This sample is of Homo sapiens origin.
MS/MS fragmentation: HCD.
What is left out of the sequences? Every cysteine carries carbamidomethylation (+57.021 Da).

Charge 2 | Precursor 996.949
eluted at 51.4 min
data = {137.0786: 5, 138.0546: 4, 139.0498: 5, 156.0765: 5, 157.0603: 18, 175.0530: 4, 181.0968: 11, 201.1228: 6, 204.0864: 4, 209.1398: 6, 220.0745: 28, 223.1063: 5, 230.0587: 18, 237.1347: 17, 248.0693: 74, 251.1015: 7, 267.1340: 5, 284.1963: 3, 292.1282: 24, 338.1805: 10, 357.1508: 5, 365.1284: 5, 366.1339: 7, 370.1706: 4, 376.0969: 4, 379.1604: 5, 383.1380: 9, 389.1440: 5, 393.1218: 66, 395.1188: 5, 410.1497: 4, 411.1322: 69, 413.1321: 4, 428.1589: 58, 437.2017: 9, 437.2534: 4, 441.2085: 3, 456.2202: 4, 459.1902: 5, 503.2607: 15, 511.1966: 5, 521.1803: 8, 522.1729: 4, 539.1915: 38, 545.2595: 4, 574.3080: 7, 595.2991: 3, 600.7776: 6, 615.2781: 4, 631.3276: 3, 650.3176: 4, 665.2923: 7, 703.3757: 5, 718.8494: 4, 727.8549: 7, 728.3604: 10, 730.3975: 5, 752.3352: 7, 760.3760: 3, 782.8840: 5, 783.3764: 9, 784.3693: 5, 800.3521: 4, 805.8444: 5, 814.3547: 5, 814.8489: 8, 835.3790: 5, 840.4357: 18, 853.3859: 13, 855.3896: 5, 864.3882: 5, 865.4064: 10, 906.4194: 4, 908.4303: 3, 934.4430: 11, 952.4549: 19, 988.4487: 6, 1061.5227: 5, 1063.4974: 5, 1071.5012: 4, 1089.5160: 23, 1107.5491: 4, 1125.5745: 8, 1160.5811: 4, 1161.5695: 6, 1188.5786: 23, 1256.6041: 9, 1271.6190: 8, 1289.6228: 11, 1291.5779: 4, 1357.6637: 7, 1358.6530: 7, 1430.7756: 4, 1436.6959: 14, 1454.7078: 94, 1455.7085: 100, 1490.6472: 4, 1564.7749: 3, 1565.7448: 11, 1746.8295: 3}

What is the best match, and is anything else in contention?
CSYQPTMEGVHTVHVTF (near certain)

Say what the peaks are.
y2: 267.1340
y4: 503.2607
y6: 703.3757
y7: 840.4357
y10: 1125.5745
y11: 1256.6041
y12: 1357.6637
y13: 1454.7078
y13++: 727.8549
b2: 248.0693
b3: 411.1322
b4: 539.1915
b13: 1490.6472
b14++: 814.3547
y10-H2O: 1107.5491
y13-H2O: 1436.6959
y13-H2O++: 718.8494
y14-NH3: 1565.7448
y14-H2O++: 782.8840
y14-NH3++: 783.3764
y16-NH3++: 908.4303
b2-H2O: 230.0587
b3-H2O: 393.1218
b4-H2O: 521.1803
b14-NH3++: 805.8444
a2: 220.0745
a3: 383.1380
a4: 511.1966
TV internal: 201.1228
VH-CO internal: 209.1398
SY-CO internal: 223.1063
VH internal: 237.1347
SY internal: 251.1015
YQ internal: 292.1282
VHT internal: 338.1805
SYQ internal: 379.1604
VHTV internal: 437.2534
PTME internal: 459.1902
PTMEGV internal: 615.2781
y13++ iso1: 728.3604
b14++ iso1: 814.8489
y13 iso1: 1455.7085

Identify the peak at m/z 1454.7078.
The ion y13 accounts for m/z 1454.7078: the last 13 residues (PTMEGVHTVHVTF), charge 1+.

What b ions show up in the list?
b2, b3, b4, b13 and b14.

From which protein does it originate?
Filamin-A (FLNA, P21333), residues 444 to 460.

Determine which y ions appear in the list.
y2, y4, y6, y7, y10, y11, y12 and y13.